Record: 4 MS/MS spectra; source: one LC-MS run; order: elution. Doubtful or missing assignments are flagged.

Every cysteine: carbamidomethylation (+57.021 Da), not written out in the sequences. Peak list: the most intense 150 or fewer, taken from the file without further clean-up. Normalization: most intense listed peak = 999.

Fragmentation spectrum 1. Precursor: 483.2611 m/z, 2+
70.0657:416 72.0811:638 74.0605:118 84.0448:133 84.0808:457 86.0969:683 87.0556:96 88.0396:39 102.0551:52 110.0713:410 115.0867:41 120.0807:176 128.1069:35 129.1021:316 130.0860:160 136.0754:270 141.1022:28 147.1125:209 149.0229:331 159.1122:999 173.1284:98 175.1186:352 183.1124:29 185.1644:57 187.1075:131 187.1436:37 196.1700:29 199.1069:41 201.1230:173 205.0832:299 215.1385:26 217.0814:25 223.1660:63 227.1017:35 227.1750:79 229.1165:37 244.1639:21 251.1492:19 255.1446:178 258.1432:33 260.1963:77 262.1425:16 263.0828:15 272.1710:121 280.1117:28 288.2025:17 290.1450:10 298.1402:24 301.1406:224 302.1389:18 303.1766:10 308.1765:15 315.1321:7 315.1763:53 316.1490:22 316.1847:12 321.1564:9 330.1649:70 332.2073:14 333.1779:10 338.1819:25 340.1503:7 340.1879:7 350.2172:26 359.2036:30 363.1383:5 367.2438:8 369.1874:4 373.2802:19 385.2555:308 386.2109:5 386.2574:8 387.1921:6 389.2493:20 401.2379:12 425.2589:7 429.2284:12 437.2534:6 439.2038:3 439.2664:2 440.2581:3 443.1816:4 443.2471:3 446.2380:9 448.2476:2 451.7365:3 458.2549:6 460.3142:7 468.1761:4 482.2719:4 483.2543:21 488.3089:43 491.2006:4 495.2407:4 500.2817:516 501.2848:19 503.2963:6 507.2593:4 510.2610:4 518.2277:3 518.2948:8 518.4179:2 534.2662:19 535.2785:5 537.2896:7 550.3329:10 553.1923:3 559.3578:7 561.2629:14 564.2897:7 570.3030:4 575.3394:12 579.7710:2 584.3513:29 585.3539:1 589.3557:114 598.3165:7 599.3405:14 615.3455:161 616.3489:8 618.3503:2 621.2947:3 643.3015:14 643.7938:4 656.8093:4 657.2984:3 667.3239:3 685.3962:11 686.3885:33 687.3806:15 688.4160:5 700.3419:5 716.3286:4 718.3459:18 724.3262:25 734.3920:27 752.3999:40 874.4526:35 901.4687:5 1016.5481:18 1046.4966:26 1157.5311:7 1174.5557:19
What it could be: unassigned
Neutral mass: 964.508 Da

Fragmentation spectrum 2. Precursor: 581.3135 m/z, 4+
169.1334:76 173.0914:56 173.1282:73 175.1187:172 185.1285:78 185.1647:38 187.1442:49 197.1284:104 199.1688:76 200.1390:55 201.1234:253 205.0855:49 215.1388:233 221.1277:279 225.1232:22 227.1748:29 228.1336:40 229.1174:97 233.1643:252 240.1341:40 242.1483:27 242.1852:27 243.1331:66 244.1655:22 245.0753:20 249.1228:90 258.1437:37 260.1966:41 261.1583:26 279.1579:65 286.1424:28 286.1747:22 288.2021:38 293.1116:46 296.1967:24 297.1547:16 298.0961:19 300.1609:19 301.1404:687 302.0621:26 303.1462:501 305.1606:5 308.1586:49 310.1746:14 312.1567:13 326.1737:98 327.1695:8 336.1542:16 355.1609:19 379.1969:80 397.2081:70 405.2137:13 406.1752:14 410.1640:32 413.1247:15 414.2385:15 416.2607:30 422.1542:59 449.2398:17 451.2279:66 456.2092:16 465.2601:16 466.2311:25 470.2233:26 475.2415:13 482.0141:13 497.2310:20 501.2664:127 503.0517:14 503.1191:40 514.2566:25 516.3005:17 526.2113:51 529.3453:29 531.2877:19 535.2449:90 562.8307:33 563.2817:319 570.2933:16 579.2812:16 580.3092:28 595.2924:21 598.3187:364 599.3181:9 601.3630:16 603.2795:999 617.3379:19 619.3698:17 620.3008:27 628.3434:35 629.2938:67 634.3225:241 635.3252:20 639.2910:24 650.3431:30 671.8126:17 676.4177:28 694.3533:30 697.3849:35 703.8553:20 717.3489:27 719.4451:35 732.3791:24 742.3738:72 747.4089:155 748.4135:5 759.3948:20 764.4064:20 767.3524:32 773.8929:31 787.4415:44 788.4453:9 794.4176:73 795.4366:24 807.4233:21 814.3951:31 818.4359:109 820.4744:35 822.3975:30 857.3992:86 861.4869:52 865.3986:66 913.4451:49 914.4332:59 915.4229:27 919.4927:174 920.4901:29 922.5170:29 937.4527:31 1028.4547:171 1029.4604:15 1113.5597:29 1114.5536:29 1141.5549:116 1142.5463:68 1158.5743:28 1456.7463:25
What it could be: unidentified
Neutral mass: 2321.225 Da

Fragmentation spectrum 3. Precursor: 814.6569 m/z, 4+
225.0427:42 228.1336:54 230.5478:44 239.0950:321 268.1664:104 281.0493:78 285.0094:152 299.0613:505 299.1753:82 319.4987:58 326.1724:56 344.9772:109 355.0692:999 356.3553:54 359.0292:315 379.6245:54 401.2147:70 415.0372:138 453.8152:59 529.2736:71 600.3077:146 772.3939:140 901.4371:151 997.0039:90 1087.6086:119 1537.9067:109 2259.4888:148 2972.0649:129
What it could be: unknown
Neutral mass: 3254.598 Da

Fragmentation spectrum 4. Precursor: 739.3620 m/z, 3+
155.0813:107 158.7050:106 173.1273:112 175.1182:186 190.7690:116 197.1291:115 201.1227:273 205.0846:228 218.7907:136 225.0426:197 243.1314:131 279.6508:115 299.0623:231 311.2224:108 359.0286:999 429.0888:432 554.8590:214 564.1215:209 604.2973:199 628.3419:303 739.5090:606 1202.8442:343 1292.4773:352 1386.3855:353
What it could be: no confident match
Neutral mass: 2215.064 Da

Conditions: The sample analysed here came from Schistosoma mansoni. Recorded for this sample: material: male posterior third (back end); time: adult, 45 days after mouse infection; sex: male. Cleavage enzyme: trypsin.